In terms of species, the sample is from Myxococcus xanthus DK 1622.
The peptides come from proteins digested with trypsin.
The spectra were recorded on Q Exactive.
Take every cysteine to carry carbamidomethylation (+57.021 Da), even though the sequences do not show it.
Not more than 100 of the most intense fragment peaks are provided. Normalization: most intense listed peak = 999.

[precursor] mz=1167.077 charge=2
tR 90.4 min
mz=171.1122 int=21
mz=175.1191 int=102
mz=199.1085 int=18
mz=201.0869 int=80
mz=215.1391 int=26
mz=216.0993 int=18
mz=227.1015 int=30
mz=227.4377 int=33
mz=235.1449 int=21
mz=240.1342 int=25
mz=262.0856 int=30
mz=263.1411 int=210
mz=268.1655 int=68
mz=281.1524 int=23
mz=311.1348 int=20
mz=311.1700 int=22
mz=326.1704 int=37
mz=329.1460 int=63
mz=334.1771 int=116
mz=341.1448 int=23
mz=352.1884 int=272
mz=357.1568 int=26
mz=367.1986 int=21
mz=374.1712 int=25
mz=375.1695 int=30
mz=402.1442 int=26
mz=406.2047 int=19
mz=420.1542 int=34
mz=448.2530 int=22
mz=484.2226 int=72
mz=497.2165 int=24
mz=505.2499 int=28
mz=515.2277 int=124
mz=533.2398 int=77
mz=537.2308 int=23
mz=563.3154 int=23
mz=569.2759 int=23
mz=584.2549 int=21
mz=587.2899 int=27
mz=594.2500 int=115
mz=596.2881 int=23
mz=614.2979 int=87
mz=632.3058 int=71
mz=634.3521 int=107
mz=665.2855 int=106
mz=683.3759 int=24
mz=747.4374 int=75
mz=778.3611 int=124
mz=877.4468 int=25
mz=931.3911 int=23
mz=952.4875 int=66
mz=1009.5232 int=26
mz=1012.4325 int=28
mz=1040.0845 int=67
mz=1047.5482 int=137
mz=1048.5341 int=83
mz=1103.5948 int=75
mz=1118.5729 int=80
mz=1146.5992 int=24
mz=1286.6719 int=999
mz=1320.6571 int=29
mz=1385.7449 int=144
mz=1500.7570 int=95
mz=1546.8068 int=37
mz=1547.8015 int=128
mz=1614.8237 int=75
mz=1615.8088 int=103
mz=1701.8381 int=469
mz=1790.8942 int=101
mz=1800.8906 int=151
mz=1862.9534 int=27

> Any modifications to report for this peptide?
Nope.

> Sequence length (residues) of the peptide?
The peptide is 23 residues long.

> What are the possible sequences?
GTCTLVSNDVPAAGLVLAGCAMR
ID confidence: 99%

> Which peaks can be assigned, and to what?
171.1122 [internal GL], 175.1191 [y1], 215.1391 [internal TL], 240.1342 [internal PAA], 262.0856 [internal TC], 268.1655 [internal VPA], 329.1460 [internal NDV], 357.1568 [internal CTL-H2O], 375.1695 [internal CTL], 402.1442 [b4-H2O], 420.1542 [b4], 515.2277 [b5-H2O], 533.2398 [b5], 537.2308 [y4], 594.2500 [y5], 614.2979 [b6-H2O], 632.3058 [b6], 665.2855 [y6], 778.3611 [y7], 877.4468 [y8], 931.3911 [b9-NH3], 1047.5482 [y10], 1118.5729 [y11], 1286.6719 [y13], 1385.7449 [y14], 1500.7570 [y15], 1614.8237 [y16], 1701.8381 [y17], 1800.8906 [y18]